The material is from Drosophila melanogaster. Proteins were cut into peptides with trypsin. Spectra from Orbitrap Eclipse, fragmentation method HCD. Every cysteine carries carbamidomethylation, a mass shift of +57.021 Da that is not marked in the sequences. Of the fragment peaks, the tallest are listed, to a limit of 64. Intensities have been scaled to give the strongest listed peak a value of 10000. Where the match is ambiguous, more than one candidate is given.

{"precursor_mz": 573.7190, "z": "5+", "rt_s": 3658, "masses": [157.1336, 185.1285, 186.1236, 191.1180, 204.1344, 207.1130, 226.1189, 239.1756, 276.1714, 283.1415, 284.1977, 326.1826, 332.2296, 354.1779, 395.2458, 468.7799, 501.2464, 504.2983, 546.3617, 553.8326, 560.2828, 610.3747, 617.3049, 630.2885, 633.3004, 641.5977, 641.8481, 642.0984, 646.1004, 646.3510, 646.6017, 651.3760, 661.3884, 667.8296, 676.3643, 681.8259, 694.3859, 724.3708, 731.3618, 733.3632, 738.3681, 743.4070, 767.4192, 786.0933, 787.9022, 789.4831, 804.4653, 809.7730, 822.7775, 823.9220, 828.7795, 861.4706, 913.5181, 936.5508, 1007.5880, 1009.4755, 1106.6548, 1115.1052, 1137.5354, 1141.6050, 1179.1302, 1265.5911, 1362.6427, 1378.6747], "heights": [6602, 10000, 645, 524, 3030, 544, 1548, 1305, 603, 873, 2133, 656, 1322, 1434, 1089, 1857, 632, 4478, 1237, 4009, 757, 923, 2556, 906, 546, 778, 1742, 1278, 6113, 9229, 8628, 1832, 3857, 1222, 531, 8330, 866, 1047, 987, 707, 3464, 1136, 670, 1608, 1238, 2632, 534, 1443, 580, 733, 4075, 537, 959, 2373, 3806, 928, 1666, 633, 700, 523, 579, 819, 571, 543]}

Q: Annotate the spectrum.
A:
y2 +GK: 204.1344
y3 +K: 332.2296
y5 +TI: 546.3617
y6 +D: 661.3884
y7 +K: 789.4831
y7(2+): 395.2458
y8 +F: 936.5508
y8(2+): 468.7799
y9 +A: 1007.5880
y9(2+): 504.2983
y10 +V: 1106.6548
y10(2+): 553.8326
y11(2+) +L: 610.3747
y17(3+): 651.3760
y18(3+) +E: 694.3859
y19(3+) +F: 743.4070
y21(3+) +GA: 786.0933
y22(3+) +A: 809.7730
y23(3+) +G: 828.7795
b2 +AL: 185.1285
b3 +V: 284.1977
y2-H2O: 186.1236
y20-NH3(2+): 1141.6050
a2: 157.1336
int(PGA): 226.1189
int(FK): 276.1714
int(PGAG): 283.1415
int(PGAGA): 354.1779
int(PGAGAF): 501.2464

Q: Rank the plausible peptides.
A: ALVPGAGAFEVRAYNELVAFKDTIKGK (99%)

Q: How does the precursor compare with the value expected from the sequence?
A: The calculated m/z equals 573.7192; accordingly, the error equals -0.3 ppm.

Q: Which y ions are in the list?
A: y2, y3, y5, y6, y7, y8, y9, y10, y11, y17, y18, y19, y21, y22 and y23.

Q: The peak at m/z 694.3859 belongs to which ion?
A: The identity of the m/z 694.3859 peak is y18(3+): the last 18 residues (EVRAYNELVAFKDTIKGK), charge 3+.